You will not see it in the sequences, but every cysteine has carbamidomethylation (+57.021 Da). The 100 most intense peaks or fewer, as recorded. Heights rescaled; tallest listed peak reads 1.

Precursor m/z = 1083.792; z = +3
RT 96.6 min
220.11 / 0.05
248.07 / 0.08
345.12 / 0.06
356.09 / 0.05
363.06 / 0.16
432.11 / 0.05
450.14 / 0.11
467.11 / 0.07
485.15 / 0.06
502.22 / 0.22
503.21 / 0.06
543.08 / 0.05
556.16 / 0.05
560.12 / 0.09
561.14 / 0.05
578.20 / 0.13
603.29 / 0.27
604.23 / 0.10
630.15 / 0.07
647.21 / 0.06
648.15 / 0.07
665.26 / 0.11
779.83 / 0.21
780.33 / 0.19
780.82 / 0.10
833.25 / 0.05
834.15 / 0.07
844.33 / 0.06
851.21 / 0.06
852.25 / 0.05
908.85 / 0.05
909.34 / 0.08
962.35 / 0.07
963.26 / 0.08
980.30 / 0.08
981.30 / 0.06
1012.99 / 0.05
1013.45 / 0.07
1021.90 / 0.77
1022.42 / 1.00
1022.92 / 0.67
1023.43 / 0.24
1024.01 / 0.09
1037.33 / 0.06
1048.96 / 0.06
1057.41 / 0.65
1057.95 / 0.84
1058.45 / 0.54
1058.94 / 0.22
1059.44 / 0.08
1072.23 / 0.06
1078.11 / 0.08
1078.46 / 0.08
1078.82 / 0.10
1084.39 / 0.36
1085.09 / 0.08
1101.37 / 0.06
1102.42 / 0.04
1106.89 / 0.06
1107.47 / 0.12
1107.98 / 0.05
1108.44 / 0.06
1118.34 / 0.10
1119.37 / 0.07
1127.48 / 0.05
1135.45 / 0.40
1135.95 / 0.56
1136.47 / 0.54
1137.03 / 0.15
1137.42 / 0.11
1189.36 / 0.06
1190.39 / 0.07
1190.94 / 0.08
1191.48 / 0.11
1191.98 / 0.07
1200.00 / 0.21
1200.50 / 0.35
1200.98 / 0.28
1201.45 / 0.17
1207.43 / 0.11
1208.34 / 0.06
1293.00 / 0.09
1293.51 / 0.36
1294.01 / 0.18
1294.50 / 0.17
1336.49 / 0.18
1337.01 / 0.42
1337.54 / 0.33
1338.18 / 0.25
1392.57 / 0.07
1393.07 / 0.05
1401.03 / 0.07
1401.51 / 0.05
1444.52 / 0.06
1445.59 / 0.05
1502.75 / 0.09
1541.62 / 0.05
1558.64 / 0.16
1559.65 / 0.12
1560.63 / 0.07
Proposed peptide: CSDSQSWEGVAPEEEPCAENRLDTPEEK
Confidence in the match: 0.99
Not ruled out: none close
Modified residues: only the fixed ones
Matched intensity: 47%
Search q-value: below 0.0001
Measured neutral mass: 3248.354 Da
Order not shown by the fragments: C1-S2, P12-E13, P16-D23, P25-K28
Fragment annotation: 220.11: a2, 248.07: b2, 345.12: b3-18, 363.06: b3, 432.11: b4-18, 450.14: b4, 502.22: y4, 503.21: y4 M+1, 560.12: b5-18, 578.20: b5, 603.29: y5, 604.23: y5 M+1, 647.21: b6-18, 648.15: b6-17, 665.26: b6, 779.83: y13^2, 833.25: b7-18, 844.33: y14^2, 851.21: b7, 909.34: y15^2, 962.35: b8-18, 980.30: b8, 1022.42: y17^2, 1037.33: b9, 1057.95: y18^2, 1078.11: parent-18^3, 1107.47: y19^2, 1118.34: b10-18, 1135.95: y20^2, 1136.47: b10, 1189.36: b11-18, 1190.39: b11-17, 1200.50: y21^2, 1200.98: b21-18^2, 1207.43: b11, 1208.34: b11 M+1, 1293.51: y22^2, 1337.01: y23^2, 1558.64: y13, 1559.65: y13 M+1

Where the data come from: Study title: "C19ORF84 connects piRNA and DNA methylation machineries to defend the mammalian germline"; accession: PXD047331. The analysed material came from Mus musculus. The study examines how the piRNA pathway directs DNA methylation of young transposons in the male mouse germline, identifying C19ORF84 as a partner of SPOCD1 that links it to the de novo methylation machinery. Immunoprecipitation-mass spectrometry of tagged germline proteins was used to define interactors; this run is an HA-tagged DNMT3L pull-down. The peptides result from digestion with trypsin. Mass spectrometer Orbitrap Fusion Lumos, fragmentation HCD. MS2 resolution: low (0.5 m/z tolerance).